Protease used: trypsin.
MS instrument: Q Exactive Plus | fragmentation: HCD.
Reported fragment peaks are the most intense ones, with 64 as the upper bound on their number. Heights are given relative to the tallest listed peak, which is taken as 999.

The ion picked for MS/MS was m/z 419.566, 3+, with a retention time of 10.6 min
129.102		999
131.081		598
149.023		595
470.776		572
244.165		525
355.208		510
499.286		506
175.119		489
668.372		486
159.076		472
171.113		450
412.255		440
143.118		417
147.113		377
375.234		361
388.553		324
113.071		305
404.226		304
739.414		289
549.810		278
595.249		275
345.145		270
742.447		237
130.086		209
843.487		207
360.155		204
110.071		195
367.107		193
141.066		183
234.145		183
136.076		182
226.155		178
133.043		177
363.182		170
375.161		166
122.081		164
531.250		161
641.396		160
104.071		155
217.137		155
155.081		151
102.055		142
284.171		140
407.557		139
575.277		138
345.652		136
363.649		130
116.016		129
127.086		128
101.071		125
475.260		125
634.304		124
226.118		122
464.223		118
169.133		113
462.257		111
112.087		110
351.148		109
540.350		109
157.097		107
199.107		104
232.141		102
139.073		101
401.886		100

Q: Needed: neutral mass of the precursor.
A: Mass (neutral) 1255.676 Da, computed as (m/z − 1.00728) × 3.

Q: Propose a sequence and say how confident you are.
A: GTTGPTTTKPAPK, 0.99

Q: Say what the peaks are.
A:
147.113  y1
244.165  y2
412.255  y4
540.350  y5
641.396  y6
742.447  y7
843.487  y8
470.776  y9(2+)
499.286  y10(2+)
549.810  y11(2+)
159.076  b2
129.102  y1-H2O
130.086  y1-NH3
226.155  y2-H2O
141.066  b2-H2O
131.081  a2